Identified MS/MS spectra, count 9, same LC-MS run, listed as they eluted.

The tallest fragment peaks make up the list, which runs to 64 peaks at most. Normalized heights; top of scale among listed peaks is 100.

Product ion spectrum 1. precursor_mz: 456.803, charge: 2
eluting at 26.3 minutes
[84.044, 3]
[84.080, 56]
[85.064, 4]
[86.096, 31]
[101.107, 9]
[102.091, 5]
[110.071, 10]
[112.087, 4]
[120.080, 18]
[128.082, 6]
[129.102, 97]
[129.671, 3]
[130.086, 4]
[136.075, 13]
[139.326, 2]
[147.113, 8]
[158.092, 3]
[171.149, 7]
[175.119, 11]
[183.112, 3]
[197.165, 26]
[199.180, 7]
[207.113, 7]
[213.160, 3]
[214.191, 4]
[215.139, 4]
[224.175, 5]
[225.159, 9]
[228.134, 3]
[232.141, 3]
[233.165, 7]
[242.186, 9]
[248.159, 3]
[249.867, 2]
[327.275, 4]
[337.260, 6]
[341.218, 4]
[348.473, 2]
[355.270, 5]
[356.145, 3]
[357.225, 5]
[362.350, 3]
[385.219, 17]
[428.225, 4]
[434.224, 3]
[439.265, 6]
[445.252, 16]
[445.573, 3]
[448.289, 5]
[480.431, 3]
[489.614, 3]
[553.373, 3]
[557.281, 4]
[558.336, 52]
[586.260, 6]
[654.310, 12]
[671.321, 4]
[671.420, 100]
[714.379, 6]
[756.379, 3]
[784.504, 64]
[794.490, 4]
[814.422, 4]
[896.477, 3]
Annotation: immonium K-NH3 84.080 | immonium L/I 86.096 | a1 101.107 | immonium R-NH3 112.087 | y1-NH3 158.092 | y1 175.119 | a2 214.191 | b2-H2O 224.175 | b2-NH3 225.159 | int(IN) 228.134 | y2 232.141 | b2 242.186 | a3 327.275 | b3-H2O 337.260 | int(IIN) 341.218 | b3 355.270 | y4-NH3 428.225 | y4 445.252 | prec-NH3²⁺ 448.289 | y5 558.336 | y6 671.420 | y7 784.504
Potential peptides:
1. KLIINVGR (very strong)
Explained intensity: 55%
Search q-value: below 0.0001
Measured neutral mass: 911.591 Da
Residues the ladder does not order: N5-V6

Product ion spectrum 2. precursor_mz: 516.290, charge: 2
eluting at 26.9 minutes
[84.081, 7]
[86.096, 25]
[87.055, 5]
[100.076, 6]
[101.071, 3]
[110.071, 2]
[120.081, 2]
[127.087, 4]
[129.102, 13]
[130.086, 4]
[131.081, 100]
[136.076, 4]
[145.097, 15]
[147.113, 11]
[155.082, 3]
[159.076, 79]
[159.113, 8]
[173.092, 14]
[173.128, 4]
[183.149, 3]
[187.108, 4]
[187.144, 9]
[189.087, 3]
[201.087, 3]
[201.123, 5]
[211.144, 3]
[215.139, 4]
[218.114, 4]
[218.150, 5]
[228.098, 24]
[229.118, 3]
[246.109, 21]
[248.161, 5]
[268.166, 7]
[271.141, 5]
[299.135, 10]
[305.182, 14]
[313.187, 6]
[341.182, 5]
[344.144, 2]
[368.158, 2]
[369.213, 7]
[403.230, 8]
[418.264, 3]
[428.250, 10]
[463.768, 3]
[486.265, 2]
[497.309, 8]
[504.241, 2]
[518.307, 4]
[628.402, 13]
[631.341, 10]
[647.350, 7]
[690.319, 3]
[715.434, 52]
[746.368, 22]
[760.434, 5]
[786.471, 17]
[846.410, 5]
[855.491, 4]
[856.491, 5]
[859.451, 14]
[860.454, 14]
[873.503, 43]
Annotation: immonium K-NH3 84.081 | immonium L/I 86.096 | y1-H2O 129.102 | y1-NH3 130.086 | a2 131.081 | y1 147.113 | b2 159.076 | int(SL-CO) 173.128 | int(LP-CO) 183.149 | int(SL) 201.123 | int(LP) 211.144 | a3 218.114 | b3-H2O 228.098 | b3 246.109 | y2 248.161 | int(PLG) 268.166 | b4-H2O 299.135 | y3 305.182 | int(ASLP) 369.213 | y4 418.264 | y9-H2O²⁺ 428.250 | y10-H2O²⁺ 463.768 | y5-H2O 497.309 | y6 628.402 | y7 715.434 | y8 786.471 | y9-H2O 855.491 | y9 873.503
Potential peptides:
1. SASASLPLGTK (very strong)
Explained intensity: 69%
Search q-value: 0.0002
Measured neutral mass: 1030.565 Da
Residues the ladder does not order: S1-A2, L6-P7

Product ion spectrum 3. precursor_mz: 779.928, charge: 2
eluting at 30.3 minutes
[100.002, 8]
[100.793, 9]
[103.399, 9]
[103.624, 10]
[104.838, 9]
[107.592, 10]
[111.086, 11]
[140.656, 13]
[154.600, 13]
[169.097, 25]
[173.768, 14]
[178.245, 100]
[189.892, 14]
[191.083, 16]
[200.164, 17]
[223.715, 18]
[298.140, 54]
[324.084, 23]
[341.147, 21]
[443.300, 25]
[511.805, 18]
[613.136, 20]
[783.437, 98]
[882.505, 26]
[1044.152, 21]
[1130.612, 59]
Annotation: b2-H2O 169.097 | b3-H2O 298.140 | int(PEN) 341.147 | y4 443.300 | y7 783.437 | y8 882.505 | y10 1130.612
Potential peptides:
1. VSEITFVPENPAKK (strong)
Explained intensity: 47%
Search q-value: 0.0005
Measured neutral mass: 1557.841 Da
Residues the ladder does not order: V1-I4, T5-F6, P8-N10, P11-K14

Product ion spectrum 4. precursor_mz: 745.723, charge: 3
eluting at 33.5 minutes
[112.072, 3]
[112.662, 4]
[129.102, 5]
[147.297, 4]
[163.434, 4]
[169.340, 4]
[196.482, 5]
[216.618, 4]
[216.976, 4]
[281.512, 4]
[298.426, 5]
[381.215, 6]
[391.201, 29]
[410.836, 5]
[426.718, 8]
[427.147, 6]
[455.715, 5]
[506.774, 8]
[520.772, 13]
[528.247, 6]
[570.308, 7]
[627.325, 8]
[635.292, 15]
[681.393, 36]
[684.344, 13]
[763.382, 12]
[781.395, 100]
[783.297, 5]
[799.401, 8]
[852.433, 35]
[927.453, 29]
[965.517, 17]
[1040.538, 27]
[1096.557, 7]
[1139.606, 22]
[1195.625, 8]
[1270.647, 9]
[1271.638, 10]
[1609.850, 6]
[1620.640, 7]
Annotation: y1-H2O 129.102 | y8²⁺ 391.201 | y9²⁺ 426.718 | b9-NH3²⁺ 455.715 | b10²⁺ 520.772 | b11²⁺ 570.308 | y6 627.325 | y7 684.344 | y8-H2O 763.382 | y8 781.395 | b7 799.401 | y9 852.433 | b9 927.453 | y10 965.517 | b10 1040.538 | y11 1096.557 | b11 1139.606 | y12 1195.625 | b12 1270.647
Potential peptides:
1. NKENLEAAGIVMLAPGTGQGHK (strong)
Explained intensity: 70%
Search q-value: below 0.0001
Measured neutral mass: 2234.147 Da
Residues the ladder does not order: N1-A7, A8-G9, T17-K22

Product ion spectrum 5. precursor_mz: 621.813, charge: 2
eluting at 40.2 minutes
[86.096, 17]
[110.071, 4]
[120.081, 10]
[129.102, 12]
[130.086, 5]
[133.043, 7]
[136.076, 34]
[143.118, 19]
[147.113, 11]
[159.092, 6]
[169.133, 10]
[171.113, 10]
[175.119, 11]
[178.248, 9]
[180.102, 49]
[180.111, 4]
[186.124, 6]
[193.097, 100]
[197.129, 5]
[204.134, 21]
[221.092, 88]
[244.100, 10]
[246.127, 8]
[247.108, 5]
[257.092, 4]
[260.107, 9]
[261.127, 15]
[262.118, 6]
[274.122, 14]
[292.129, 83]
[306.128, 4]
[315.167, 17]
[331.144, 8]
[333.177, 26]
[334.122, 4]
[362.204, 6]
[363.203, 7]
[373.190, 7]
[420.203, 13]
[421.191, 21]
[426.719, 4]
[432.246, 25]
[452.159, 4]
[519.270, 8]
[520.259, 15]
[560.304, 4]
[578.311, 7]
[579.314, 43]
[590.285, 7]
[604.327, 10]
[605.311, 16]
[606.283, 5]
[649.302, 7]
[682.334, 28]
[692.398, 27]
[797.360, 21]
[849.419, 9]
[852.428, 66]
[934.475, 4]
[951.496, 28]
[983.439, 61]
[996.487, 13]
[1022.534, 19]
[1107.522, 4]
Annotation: immonium L/I 86.096 | immonium F 120.081 | y1-H2O 129.102 | y1-NH3 130.086 | immonium C(cam) 133.043 | immonium Y 136.076 | int(AV-CO) 143.118 | y1 147.113 | int(AV) 171.113 | y2-H2O 186.124 | a2 193.097 | y2 204.134 | b2 221.092 | int(VC[Carbamidomethyl]) 260.107 | b3-H2O 274.122 | b3 292.129 | y3-H2O 315.167 | int(AVC[Carbamidomethyl]) 331.144 | y3 333.177 | b4-H2O 373.190 | int(C[Carbamidomethyl]IF) 421.191 | y7²⁺ 426.719 | y4 432.246 | int(VC[Carbamidomethyl]IF) 520.259 | y5 579.314 | y6 692.398 | y7 852.428 | y8-NH3 934.475 | y8 951.496 | y9 1022.534
Potential peptides:
1. GYAVC[Carbamidomethyl]IFVEGK (very strong)
Explained intensity: 66%
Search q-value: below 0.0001
Measured neutral mass: 1241.611 Da
Residues the ladder does not order: G1-Y2
Looks chimeric with: IM[Oxidation]WDYVGMGR (2+, m/z 622.28): y1 175.119 | b2 261.127 | y4 420.203 | y5 519.270 | y6 682.334 | y7 797.360 | y8 983.439

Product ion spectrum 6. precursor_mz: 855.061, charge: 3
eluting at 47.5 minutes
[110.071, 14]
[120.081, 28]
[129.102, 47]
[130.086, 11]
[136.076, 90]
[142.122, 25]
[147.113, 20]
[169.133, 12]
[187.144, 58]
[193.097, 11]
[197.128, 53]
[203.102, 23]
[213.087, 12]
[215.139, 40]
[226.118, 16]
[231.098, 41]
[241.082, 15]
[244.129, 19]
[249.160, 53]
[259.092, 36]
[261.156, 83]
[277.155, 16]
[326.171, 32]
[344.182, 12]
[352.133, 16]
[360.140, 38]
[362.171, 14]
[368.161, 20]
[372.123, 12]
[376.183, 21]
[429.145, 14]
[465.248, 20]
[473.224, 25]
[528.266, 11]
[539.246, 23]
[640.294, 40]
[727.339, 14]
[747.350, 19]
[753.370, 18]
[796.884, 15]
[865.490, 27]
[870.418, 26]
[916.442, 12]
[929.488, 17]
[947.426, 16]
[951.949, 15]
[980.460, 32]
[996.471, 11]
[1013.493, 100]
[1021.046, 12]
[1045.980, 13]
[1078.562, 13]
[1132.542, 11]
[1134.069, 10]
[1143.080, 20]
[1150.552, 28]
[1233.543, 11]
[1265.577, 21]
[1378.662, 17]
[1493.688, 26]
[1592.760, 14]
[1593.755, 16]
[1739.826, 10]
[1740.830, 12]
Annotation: immonium H 110.071 | immonium F 120.081 | y1-H2O 129.102 | y1-NH3 130.086 | immonium Y 136.076 | y1 147.113 | a2 187.144 | b2-H2O 197.128 | int(TE-CO) 203.102 | int(TE-H2O) 213.087 | b2 215.139 | int(TE) 231.098 | int(EE-H2O) 241.082 | y2-NH3 244.129 | int(YI-CO) 249.160 | int(EE) 259.092 | y2 261.156 | int(YI) 277.155 | b3-H2O 326.171 | b3 344.182 | int(MGY) 352.133 | int(TEE) 360.140 | int(FVD) 362.171 | int(GYF) 368.161 | y3 376.183 | b4 473.224 | y4 539.246 | y5 640.294 | y12²⁺ 747.350 | y13²⁺ 796.884 | y14²⁺ 870.418 | y7 916.442 | y15²⁺ 951.949 | y16²⁺ 980.460 | y8-NH3 996.471 | y8 1013.493 | y17²⁺ 1045.980 | y9-H2O 1132.542 | y9 1150.552 | y10 1265.577 | y11 1378.662 | y12 1493.688 | y13 1592.760 | y13 13C 1593.755 | y14 1739.826 | y14 13C 1740.830
Potential peptides:
1. LTEEMGYFVDLDHPYITYDNK (very strong)
Explained intensity: 82%
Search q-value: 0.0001
Measured neutral mass: 2562.161 Da
Residues the ladder does not order: L1-T2, Y15-I16

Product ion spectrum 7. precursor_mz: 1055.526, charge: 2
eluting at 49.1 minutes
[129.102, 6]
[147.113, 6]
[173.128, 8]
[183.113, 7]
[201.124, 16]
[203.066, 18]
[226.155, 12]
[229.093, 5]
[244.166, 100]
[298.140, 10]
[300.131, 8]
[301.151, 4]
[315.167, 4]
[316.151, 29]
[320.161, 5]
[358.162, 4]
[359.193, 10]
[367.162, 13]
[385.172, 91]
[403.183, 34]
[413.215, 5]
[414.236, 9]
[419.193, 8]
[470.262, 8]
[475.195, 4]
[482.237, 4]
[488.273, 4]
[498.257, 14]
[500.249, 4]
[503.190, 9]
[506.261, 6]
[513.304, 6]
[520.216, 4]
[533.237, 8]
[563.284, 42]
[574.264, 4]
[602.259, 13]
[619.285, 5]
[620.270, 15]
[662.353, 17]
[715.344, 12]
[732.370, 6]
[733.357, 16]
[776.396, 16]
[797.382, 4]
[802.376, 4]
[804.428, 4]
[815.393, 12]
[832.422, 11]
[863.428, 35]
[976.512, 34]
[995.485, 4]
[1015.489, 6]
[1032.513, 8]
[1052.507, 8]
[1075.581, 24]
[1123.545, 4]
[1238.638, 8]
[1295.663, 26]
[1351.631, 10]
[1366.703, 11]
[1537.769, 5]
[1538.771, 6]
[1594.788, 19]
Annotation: y1-H2O 129.102 | y1 147.113 | int(LS-CO) 173.128 | int(LS-H2O) 183.113 | int(LS) 201.124 | b2 203.066 | y2-H2O 226.155 | int(GGN) 229.093 | y2 244.166 | b3-H2O 298.140 | int(GGNA) 300.131 | int(SNV) 301.151 | int(LSN) 315.167 | b3 316.151 | int(GYV) 320.161 | y3 359.193 | b4-H2O 385.172 | b4 403.183 | int(VLSN) 414.236 | int(VGFD) 419.193 | b5-H2O 498.257 | y4 506.261 | y5 563.284 | y6 662.353 | y14-NH3²⁺ 732.370 | y7 776.396 | b9-H2O 797.382 | b9 815.393 | y8 863.428 | y9 976.512 | y10 1075.581 | y11 1238.638 | y12 1295.663 | y13 1366.703 | y15 1537.769 | y15 13C 1538.771 | y16 1594.788
Potential peptides:
1. SDLSIGGNAGYVLSNVGFDPK (very strong)
Explained intensity: 77%
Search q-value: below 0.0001
Measured neutral mass: 2109.037 Da
Residues the ladder does not order: S1-D2, G7-N8

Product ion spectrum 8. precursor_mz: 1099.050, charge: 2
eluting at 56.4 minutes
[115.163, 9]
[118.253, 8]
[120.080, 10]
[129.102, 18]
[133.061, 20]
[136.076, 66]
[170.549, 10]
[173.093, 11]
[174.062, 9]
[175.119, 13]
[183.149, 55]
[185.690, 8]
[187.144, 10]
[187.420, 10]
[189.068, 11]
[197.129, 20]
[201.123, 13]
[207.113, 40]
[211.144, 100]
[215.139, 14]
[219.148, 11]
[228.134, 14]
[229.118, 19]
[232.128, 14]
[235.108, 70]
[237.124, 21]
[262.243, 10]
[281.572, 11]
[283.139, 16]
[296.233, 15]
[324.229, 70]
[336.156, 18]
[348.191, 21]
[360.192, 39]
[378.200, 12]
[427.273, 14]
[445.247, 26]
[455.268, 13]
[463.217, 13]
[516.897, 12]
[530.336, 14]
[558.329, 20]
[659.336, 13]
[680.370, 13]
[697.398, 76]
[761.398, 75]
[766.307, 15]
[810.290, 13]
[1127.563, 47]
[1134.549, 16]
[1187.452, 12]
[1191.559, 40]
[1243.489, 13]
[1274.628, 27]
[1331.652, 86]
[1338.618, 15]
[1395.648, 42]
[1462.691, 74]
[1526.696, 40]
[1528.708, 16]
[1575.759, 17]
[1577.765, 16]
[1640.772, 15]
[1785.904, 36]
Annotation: immonium F 120.080 | y1 175.119 | a2 207.113 | b2 235.108 | int(IPL) 324.229 | b3 348.191 | b4 445.247 | int(PLIM) 455.268 | a5 530.336 | b5 558.329 | y7-CH4SO 697.398 | y7 761.398 | y11-CH4SO 1127.563 | y10 1134.549 | y11 1191.559 | y12-CH4SO 1274.628 | y13-CH4SO 1331.652 | y12 1338.618 | y13 1395.648 | y14-CH4SO 1462.691 | y14 1526.696 | y17-CH4SO 1785.904
Potential peptides:
1. SFIPLIMGFGC[Carbamidomethyl]NVPAVM[Oxidation]ATR (very strong)
Explained intensity: 53%
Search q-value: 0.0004
Measured neutral mass: 2196.085 Da
Residues the ladder does not order: S1-F2, C11-V13, P14-T19

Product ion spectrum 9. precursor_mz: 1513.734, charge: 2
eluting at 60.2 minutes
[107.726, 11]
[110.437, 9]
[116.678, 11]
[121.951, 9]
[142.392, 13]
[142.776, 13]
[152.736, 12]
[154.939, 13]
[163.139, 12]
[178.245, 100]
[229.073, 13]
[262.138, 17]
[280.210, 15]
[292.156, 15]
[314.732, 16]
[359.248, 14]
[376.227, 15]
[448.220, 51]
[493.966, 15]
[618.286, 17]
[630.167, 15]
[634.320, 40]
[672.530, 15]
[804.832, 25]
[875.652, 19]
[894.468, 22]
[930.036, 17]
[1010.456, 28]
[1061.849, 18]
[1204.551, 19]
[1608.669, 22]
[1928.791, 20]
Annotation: y2 262.138 | y3 448.220 | y5 634.320 | b14²⁺ 804.832 | y7 894.468 | b18²⁺ 1010.456 | b11 1204.551 | b14 1608.669
Potential peptides:
1. IANGYIADRDDC[Carbamidomethyl]EDIVQALFISVWDK (strong)
Explained intensity: 34%
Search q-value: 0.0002
Measured neutral mass: 3025.453 Da
Residues the ladder does not order: I1-D11, C12-D14, I15-A18, F20-I21, S22-V23, D25-K26

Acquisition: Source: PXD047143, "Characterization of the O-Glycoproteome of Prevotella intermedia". The sample originates from Prevotella intermedia ATCC 25611 = DSM 20706. Experimental condition: strain: ATCC 25611. The sample was digested using trypsin. For these measurements the instrument was Orbitrap Fusion Lumos.